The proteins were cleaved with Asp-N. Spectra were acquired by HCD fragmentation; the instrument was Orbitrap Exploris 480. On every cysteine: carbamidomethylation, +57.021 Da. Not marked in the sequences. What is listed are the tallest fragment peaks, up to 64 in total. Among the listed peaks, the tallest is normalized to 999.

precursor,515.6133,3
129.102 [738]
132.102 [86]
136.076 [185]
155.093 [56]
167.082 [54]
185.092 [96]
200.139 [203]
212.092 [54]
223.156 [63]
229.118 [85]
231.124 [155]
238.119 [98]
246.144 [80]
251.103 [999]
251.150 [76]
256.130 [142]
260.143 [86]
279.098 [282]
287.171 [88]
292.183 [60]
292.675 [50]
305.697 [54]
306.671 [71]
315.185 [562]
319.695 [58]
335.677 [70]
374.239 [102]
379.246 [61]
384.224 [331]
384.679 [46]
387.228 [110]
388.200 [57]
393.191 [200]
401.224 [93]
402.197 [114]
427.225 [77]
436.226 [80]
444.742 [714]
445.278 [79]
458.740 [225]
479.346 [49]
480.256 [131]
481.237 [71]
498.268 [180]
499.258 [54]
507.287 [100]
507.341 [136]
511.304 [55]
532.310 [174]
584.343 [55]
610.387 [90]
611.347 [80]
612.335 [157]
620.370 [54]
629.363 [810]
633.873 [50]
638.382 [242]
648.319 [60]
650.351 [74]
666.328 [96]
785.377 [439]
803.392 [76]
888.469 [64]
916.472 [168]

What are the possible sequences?
DYMKKHIPSAKNL [0.99]

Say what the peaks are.
132.102: y1+ | 136.076: Y immonium | 167.082: int. PS-H2O | 185.092: int. PS | 200.139: int. AK | 223.156: int. HI-CO | 229.118: y2-NH3+ | 238.119: int. PSA-H2O | 246.144: y2+ | 251.103: a2+ | 251.150: int. HI | 256.130: int. PSA | 260.143: int. MK | 279.098: b2+ | 287.171: int. SAK | 306.671: y6-NH3++ | 315.185: y6++ | 374.239: y3+ | 379.246: int. KHI | 384.224: int. PSAK | 393.191: b6-H2O++ | 402.197: b6++ | 445.278: y4+ | 458.740: b7++ | 498.268: int. PSAKN | 507.341: int. KKHI | 532.310: y5+ | 611.347: y6-H2O+ | 612.335: y6-NH3+ | 629.363: y6+ | 633.873: y11++ | 648.319: b5-H2O+ | 650.351: b11++ | 666.328: b5+ | 785.377: b6-H2O+ | 803.392: b6+ | 916.472: b7+

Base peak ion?
m/z 251.103 is due to a2+, that is, the first 2 residues (DY), charge 1+, minus CO.

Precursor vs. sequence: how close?
Taking 515.6133 as the calculated m/z, the error equals 0.0 ppm.

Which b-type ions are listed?
b2, b5, b6, b7 and b11.

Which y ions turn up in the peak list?
y1, y2, y3, y4, y5, y6 and y11.